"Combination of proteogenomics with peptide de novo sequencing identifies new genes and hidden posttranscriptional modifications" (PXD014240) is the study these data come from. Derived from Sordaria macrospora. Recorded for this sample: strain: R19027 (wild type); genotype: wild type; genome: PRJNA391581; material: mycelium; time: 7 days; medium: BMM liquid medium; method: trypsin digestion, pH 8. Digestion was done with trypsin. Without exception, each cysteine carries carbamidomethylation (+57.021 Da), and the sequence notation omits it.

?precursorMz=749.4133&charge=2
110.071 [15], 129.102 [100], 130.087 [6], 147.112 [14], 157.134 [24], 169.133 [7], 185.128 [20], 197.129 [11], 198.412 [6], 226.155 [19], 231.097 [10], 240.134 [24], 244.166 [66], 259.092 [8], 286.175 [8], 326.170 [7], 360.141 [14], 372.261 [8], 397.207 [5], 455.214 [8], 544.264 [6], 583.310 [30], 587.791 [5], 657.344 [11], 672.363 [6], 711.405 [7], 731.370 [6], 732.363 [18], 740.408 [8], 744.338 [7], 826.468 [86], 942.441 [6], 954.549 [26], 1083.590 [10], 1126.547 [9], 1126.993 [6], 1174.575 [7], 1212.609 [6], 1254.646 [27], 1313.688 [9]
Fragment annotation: y1-18 (129.102), y1-17 (130.087), y1 (147.112), a2 (157.134), PV-28 internal (169.133), b2 (185.128), PV internal (197.129), y2-18 (226.155), TE internal (231.097), y2 (244.166), EE internal (259.092), b3 (286.175), PVE internal (326.170), TEE internal (360.141), y3 (372.261), b4-18 (397.207), PVEE internal (455.214), b5 (544.264), PVEEK internal (583.310), y11^2 (657.344), b6 (672.363), y6-18 (711.405), precursor-18^2 (740.408), y7 (826.468), y8 (954.549), y9 (1083.590), b10 (1126.547), b11 (1254.646), y11 (1313.688)
Proposed sequence: ALTEEKPVEEKPK (0.99)
PTMs: none; Precursor mass error: +2.3 ppm; Backbone bonds with an ion: 8 of 12; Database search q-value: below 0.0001; Measured neutral mass: 1496.812 Da; Order not shown by the fragments: A1-L2, P7-E10